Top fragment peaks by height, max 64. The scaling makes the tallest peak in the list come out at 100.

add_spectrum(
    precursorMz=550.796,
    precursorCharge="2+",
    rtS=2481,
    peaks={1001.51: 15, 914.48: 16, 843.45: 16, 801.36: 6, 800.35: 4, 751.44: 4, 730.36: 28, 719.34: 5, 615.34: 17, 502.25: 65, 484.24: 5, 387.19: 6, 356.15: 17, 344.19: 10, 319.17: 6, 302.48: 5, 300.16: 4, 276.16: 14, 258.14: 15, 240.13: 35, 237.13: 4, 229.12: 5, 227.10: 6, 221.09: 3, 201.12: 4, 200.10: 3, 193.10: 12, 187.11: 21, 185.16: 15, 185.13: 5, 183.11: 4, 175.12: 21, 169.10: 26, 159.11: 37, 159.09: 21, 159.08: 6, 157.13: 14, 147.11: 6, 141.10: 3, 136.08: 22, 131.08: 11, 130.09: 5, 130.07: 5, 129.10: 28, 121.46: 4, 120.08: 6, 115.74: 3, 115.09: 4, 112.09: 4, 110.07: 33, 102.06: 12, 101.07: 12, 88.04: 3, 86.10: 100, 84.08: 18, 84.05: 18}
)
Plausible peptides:
* VSALDIPEEK (0.99)
Mods: none
Chemical formula: C48H81N11O18
Explained intensity: 73%
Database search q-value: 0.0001
Neutral mass: 1099.577 Da
Order not shown by the fragments: P7-E8
Fragment annotation: {"84.05": "immonium E-H2O", "84.08": "immonium K-NH3", "86.10": "immonium L/I", "88.04": "immonium D", "102.06": "immonium E", "129.10": "y1-H2O", "130.09": "y1-NH3", "131.08": "internal SA-CO", "147.11": "y1", "157.13": "internal AL-CO", "159.08": "internal SA", "159.11": "a2", "169.10": "b2-H2O", "185.13": "internal AL", "187.11": "b2", "201.12": "internal LD-CO", "227.10": "internal PE", "229.12": "internal LD", "240.13": "b3-H2O", "258.14": "b3", "276.16": "y2", "300.16": "internal ALD", "356.15": "internal PEE", "387.19": "y3-H2O", "484.24": "y4-H2O", "502.25": "y4", "615.34": "y5", "730.36": "y6", "843.45": "y7", "914.48": "y8", "1001.51": "y9"}

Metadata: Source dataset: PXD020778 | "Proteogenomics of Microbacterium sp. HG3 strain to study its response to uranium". Origin (species): Microbacterium sp. Recorded for this sample: strain: HG3. enzyme=trypsin. Measurements were performed with Q Exactive HF as the instrument.